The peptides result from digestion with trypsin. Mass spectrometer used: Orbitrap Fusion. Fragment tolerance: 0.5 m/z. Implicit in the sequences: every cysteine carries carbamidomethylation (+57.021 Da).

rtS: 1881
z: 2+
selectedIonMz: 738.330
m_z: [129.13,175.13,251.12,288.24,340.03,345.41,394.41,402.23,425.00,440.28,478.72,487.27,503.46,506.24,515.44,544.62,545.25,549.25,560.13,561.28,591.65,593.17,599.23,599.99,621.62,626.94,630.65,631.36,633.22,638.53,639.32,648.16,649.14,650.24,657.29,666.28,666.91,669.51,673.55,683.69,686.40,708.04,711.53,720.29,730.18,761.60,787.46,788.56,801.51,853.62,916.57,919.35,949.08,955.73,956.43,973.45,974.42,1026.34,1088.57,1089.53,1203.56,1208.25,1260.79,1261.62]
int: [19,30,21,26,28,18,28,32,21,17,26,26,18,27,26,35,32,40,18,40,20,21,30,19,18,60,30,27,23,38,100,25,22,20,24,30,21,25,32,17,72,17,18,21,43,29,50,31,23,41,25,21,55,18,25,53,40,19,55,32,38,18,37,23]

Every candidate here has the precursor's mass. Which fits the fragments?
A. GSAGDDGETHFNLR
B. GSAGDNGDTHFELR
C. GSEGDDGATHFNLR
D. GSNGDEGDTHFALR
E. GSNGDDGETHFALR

A, namely GSAGDDGETHFNLR. Match counts for b and y ions: 17 for A, 10 for B, 9 for C, 6 for D and 4 for E.

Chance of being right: 0.99
Matched peaks: y5 (686.40); y9 (1088.57); y8 (973.45); y6 (787.46); p-NH3²⁺ (730.18); y4 (549.25); y8+i (974.42); y10 (1203.56); y9+i (1089.53); y3 (402.23); y9²⁺ (545.25); y6+i (788.56); y12²⁺ (666.28); y1 (175.13); y2 (288.24); y8²⁺ (487.27); y8-NH3 (956.43); y7 (916.57); b7 (560.13)